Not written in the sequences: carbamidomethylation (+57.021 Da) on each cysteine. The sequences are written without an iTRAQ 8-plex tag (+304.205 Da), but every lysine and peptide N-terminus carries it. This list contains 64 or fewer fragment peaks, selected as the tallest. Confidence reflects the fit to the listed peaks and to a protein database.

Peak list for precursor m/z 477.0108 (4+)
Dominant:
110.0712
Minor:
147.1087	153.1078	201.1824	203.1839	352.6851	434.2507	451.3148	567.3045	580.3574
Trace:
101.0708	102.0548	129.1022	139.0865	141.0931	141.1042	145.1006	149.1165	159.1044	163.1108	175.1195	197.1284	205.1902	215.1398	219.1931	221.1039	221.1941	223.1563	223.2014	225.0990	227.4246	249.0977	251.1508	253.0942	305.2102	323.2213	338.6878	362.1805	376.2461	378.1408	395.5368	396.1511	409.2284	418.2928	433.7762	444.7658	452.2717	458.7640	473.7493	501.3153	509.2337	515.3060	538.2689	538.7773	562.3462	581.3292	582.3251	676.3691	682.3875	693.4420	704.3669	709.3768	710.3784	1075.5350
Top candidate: FDHLEEHLEK
Estimated probability: 0.99
Next best: none in contention
Modifications: only the fixed ones | Formula: C72[13C]14H133N21[15N]2O25 | Bonds covered: 8 of 9 | From protein: Mediator of RNA polymerase II transcription subunit 10 (MED10, A0A452DPQ9) | Residues: 5-14 | Organism: Capra hircus
Fragment ions:
ion	m/z
immonium H	110.07
b2	567.30
b3 2+	352.69
y1	451.31
y2	580.36
b5 2+	473.75
b3	704.37
cleaved tag	305.21
immonium E	102.05
b6 2+	538.27
y2-H2O	562.35
y3	693.44
internal EEH-H2O	378.14
b4 2+	409.23
b6	1075.54
internal HL	251.15
internal EEH	396.15
internal HLEE	509.23
internal HL-CO	223.16
internal DH-CO	225.10
internal DH	253.09
a3	676.37

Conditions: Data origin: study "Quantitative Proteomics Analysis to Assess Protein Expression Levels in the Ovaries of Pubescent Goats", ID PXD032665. Organism(s): Capra hircus. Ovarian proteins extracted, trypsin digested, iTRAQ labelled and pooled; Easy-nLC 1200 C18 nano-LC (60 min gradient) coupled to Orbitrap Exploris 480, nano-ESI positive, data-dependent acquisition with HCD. Sample conditions: strain: Anhui white goat; material: ovary; itraq mix: prepubertal and pubertal ovaries. Enzyme used for proteolysis: trypsin.